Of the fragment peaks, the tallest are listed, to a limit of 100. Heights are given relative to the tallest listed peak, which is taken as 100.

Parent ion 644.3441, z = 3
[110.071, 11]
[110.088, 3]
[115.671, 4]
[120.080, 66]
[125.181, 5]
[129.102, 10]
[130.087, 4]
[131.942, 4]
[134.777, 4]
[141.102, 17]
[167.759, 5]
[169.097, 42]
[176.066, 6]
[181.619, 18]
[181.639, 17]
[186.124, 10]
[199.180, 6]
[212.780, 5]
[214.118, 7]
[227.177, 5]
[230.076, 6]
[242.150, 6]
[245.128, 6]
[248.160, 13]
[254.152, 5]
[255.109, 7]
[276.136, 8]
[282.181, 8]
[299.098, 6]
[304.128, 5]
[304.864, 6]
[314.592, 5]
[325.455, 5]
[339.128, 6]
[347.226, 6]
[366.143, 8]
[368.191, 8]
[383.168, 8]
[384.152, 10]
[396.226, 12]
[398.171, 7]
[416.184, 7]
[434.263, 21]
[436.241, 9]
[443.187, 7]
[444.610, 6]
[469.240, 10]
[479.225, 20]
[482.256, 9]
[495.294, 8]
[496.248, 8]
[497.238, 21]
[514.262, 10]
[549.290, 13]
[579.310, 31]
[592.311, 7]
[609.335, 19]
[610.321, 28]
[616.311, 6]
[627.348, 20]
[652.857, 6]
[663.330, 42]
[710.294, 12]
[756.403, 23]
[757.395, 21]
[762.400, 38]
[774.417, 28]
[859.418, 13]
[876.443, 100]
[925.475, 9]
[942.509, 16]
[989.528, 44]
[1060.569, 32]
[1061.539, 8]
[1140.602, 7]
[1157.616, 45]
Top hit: QNGTLLFPAINVNDSVTK - confident, 99%
Elemental formula: C85H139N23O28 | Monoisotopic mass: 1930.0160 Da | Error: -2.9 ppm | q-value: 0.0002 | Order taken from the database: Q1-L5, T17-K18
Ions assigned:
- 120.080: immonium F
- 129.102: y1-H2O
- 130.087: y1-NH3
- 141.102: internal PA-CO
- 169.097: internal PA
- 186.124: internal NV-CO
- 199.180: internal LL-CO
- 214.118: internal NV
- 227.177: internal LL
- 230.076: internal ND
- 245.128: internal FP
- 248.160: y2
- 282.181: internal PAI
- 347.226: y3
- 383.168: b4-H2O
- 384.152: b4-NH3
- 396.226: internal PAIN
- 434.263: y4
- 443.187: internal NVND
- 495.294: internal PAINV
- 496.248: b5-H2O
- 497.238: b5-NH3
- 514.262: b5
- 549.290: y5
- 579.310: y11++
- 609.335: b6-H2O
- 610.321: b6-NH3
- 627.348: b6
- 663.330: y6
- 756.403: b7-H2O
- 757.395: b7-NH3
- 762.400: y7
- 774.417: b7
- 859.418: y8-NH3
- 876.443: y8
- 925.475: b9-NH3
- 942.509: b9
- 989.528: y9
- 1060.569: y10
- 1140.602: y11-NH3
- 1157.616: y11

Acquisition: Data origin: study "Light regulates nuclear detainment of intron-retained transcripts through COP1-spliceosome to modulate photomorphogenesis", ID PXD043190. The origin of the sample is Arabidopsis thaliana. The sample: genotype: DCS2 overexpression (YFP tag); treatment: immunoprecipitation bait DCS2 (YFP tag). The sample was digested using trypsin. The measurements used Orbitrap Fusion as the mass spectrometer and HCD for fragmentation.